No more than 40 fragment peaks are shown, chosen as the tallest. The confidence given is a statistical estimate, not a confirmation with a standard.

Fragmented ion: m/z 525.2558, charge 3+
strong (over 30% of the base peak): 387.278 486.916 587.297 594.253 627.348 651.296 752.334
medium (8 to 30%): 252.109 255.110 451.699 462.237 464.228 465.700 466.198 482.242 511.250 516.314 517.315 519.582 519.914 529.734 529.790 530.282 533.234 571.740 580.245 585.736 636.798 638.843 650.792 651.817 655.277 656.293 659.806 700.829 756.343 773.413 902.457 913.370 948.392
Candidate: DREDREEQELVR, almost certain
Chemical formula: C62H104N22O26
Share of listed intensity explained: 61%
Precursor neutral mass: 1572.746 Da
Peak identities:
255.110	b_2-NH3
387.278	y_3
465.700	b_7^2+
486.916	y_11^3+
516.314	y_4
519.582	precursor-NH3^3+
519.914	precursor-NH3^3+ isotope
529.734	b_8^2+
529.790	y_8^2+
585.736	b_9-NH3^2+
587.297	y_9^2+
594.253	b_9^2+
627.348	y_5-NH3
650.792	b_10^2+
651.296	b_10^2+ isotope
651.817	y_10^2+
655.277	b_5-NH3
773.413	y_6
902.457	y_7
913.370	b_7-NH3

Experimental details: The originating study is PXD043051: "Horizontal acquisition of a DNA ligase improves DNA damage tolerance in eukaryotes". The sample under study is from Adineta vaga. Experimental condition: material: whole animal soluble protein extract. Peptides were produced with trypsin as the protease. MS used: timsTOF Pro.